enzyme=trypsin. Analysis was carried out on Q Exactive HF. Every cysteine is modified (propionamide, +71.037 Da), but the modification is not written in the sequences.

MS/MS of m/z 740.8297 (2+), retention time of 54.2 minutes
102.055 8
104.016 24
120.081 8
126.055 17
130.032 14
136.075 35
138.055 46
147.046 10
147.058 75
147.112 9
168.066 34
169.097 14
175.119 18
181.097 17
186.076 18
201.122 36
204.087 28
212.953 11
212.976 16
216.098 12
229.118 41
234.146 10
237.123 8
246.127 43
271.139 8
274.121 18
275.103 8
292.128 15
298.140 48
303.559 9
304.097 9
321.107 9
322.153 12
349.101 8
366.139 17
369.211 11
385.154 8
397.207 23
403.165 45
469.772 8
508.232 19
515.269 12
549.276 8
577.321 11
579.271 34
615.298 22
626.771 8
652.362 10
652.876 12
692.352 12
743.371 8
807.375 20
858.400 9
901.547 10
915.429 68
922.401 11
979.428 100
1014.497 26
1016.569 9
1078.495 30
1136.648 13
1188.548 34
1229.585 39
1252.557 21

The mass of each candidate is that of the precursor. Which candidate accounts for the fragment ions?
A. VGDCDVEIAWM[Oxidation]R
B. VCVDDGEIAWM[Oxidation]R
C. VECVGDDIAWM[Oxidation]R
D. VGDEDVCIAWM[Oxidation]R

Result: C, VECVGDDIAWM[Oxidation]R. Matched b and y ions per candidate: 5 for A, 6 for B, 13 for C and 5 for D.

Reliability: secure, 99%
Annotated peaks:
E immonium	102.055
y1	175.119
a2	201.122
b2	229.118
y2	322.153
b3-H2O	385.154
b3	403.165
y3	508.232
y4-CH4SO	515.269
y4	579.271
y10^2	626.771
y5	692.352
y6	807.375
y8-CH4SO	915.429
y7	922.401
y8	979.428
y9-CH4SO	1014.497
y9	1078.495
y10-CH4SO	1188.548
y10	1252.557